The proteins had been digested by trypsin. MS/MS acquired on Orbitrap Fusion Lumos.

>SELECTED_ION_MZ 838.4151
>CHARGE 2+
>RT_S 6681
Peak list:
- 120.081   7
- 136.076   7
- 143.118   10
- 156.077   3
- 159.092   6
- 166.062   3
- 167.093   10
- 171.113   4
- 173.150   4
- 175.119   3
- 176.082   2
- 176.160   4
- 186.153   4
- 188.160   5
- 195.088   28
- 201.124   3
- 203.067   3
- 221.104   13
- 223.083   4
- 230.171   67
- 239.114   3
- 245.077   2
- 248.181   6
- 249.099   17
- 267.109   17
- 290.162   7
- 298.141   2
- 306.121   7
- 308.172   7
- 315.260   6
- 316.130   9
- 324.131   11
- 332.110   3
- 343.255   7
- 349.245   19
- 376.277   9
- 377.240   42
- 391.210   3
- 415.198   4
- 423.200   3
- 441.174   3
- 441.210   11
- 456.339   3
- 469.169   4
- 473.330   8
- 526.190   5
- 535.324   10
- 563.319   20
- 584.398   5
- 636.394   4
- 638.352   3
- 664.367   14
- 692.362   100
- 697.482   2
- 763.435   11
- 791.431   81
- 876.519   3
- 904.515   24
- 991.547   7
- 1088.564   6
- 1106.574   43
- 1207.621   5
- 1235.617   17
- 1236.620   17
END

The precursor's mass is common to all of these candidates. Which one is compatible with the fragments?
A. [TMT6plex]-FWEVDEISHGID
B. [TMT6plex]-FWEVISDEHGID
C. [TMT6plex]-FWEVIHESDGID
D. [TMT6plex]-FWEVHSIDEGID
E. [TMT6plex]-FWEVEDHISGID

The answer is B.

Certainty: secure, 99%
Peak annotations: {"Imm-F": 120.081, "int GI-CO": 143.118, "Imm-W": 159.092, "int HG-CO": 167.093, "int GI": 171.113, "int HG": 195.088, "int IS": 201.124, "int SD": 203.067, "cleaved tag": 230.171, "int EH-CO": 239.114, "int DE": 245.077, "int EH-H2O": 249.099, "int EH": 267.109, "int EHG-H2O": 306.121, "int HGI": 308.172, "int WE": 316.130, "int EHG": 324.131, "int SDE": 332.110, "a1": 349.245, "b1": 377.240, "int WEV": 415.198, "y4-H2O": 423.200, "y4": 441.210, "int SDEH": 469.169, "a2": 535.324, "b2": 563.319, "a3": 664.367, "b3": 692.362, "a4": 763.435, "b4": 791.431, "a5": 876.519, "b5": 904.515, "b6": 991.547, "b7-H2O": 1088.564, "b7": 1106.574, "a8": 1207.621, "b8": 1235.617, "b8 isotope": 1236.620}